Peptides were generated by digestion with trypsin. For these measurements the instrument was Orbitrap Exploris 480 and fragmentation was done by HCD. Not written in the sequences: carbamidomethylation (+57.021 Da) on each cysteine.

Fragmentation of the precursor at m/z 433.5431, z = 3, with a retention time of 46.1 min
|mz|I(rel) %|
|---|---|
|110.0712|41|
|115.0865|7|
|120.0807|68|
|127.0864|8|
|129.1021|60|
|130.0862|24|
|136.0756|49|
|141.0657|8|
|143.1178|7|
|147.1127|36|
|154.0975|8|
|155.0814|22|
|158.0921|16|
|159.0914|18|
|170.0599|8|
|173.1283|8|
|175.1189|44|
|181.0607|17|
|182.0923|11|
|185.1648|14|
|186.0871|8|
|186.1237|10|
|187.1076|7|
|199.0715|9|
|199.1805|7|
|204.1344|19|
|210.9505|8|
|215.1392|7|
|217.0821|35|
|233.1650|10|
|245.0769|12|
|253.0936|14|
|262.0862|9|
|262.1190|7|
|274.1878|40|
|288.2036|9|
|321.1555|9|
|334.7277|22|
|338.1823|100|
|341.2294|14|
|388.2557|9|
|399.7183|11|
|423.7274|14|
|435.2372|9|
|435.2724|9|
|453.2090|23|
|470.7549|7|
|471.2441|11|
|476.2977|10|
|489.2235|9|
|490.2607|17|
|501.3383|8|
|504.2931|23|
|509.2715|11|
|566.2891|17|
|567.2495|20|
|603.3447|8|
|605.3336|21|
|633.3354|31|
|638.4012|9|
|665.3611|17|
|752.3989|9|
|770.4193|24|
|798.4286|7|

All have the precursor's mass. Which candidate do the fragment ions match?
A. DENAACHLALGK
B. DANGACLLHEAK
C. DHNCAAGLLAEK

A - DENAACHLALGK. The number of matched b and y ions is 10 for A, 2 for B and 2 for C.

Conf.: 99%
Ions assigned:
147.1127,y1
204.1344,y2
388.2557,y4
501.3383,y5
638.4012,y6
798.4286,y7
399.7183,y7(2+)
435.2372,y8(2+)
470.7549,y9(2+)
245.0769,b2
129.1021,y1-H2O
130.0862,y1-NH3
186.1237,y2-H2O
187.1076,y2-NH3
217.0821,a2
435.2724,internal HLAL
110.0712,immonium H